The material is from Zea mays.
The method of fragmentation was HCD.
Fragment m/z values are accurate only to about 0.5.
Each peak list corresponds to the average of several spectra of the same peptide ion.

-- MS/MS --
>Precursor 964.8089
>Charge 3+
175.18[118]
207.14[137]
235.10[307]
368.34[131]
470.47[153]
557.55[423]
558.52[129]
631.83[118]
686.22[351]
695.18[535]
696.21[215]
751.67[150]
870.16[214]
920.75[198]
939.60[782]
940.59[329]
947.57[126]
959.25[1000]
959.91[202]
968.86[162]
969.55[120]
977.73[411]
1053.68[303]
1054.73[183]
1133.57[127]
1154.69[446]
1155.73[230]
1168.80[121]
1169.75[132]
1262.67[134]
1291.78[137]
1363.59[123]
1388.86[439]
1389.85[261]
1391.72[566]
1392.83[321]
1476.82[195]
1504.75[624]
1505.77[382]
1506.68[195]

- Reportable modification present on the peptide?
  No, there is none to report.

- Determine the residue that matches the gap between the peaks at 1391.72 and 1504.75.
  The spacing of 113.03 matches leucine or isoleucine (L/I), whose residue mass is 113.08.

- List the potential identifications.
  RALEEQYGGEEELPHTNPGLDTAPLR
Certainty: 0.99
Lower-ranked matches: n/a

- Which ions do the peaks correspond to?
  175.18: y1
368.34: y3-NH3
470.47: b4 or y9++
557.55: y5
558.52: y5 M+1
631.83: b11++
695.18: y13++
751.67: y14++
870.16: b15++
920.75: b16++
939.60: y9
940.59: y9 M+1
947.57: b8
959.25: precursor-H2O+++
968.86: b17-H2O++ or b17-NH3++
977.73: b17++
1053.68: y10
1133.57: b10
1154.69: y11
1155.73: y11 M+1
1168.80: b21++
1262.67: b11
1291.78: y12
1388.86: y13
1389.85: y13 M+1
1391.72: b12
1392.83: b12 M+1
1476.82: a13
1504.75: b13
1505.77: b13 M+1

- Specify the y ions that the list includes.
  y1, y5, y9, y10, y11, y12, y13 and y14.